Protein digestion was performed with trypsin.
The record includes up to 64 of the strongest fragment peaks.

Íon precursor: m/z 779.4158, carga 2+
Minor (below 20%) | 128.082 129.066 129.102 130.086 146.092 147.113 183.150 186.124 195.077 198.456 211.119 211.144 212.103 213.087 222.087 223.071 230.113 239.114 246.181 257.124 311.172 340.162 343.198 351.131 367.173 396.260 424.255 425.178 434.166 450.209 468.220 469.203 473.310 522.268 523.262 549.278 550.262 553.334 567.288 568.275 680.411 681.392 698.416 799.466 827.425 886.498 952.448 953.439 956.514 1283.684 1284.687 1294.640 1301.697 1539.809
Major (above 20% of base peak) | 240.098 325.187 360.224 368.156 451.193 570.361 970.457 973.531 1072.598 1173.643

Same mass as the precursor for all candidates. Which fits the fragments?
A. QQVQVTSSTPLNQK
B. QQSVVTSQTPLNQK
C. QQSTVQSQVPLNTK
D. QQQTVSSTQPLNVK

Choice D (QQQTVSSTQPLNVK).

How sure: almost certain, 99%
Matched peaks: y1 147.113, y2 246.181, y3 360.224, y4 473.310, y5 570.361, y6 698.416, y7 799.466, y8 886.498, y9 973.531, y10 1072.598, y11 1173.643, y12 1301.697, b2 257.124, y1-H2O 129.102, y1-NH3 130.086, y3-NH3 343.198, y5-NH3 553.334, y6-NH3 681.392, y12-H2O 1283.684, y12-NH3 1284.687, b2-H2O 239.114, b2-NH3 240.098, b3-H2O 367.173, b3-NH3 368.156, b4-H2O 468.220, b4-NH3 469.203, b5-H2O 567.288, b5-NH3 568.275, b9-H2O 970.457, b12-H2O 1294.640, int. PL-CO 183.150, int. PL 211.144, int. QT-H2O 212.103, int. QT 230.113, int. PLN 325.187, int. PLNV 424.255